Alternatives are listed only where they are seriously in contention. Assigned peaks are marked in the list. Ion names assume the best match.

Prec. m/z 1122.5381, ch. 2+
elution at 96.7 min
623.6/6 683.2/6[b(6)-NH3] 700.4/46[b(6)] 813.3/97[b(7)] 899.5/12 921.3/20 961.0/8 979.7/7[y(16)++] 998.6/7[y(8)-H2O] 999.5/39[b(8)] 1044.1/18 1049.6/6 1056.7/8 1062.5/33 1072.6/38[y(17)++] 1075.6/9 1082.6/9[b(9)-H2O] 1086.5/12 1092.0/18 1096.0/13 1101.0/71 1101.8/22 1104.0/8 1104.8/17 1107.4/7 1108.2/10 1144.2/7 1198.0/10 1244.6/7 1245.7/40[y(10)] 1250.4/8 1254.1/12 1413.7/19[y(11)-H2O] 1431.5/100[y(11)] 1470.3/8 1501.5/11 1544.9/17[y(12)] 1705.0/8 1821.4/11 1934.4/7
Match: [Carbamyl]-GWGDQLIWTQTYEEALYK (confidence 0.40)
Measured neutral mass: 2243.062 Da

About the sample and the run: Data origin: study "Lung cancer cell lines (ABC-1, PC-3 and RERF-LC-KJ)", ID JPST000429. The sample is from Homo sapiens. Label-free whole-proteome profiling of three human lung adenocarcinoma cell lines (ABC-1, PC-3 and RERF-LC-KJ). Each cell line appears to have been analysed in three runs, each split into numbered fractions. Sample details: strain: PC-3; material: cells; health: lung adenocarcinoma. The sample was digested using trypsin. Recorded with CID fragmentation (instrument: LTQ Orbitrap). Fragment masses are of low resolution, good to about 0.5 m/z.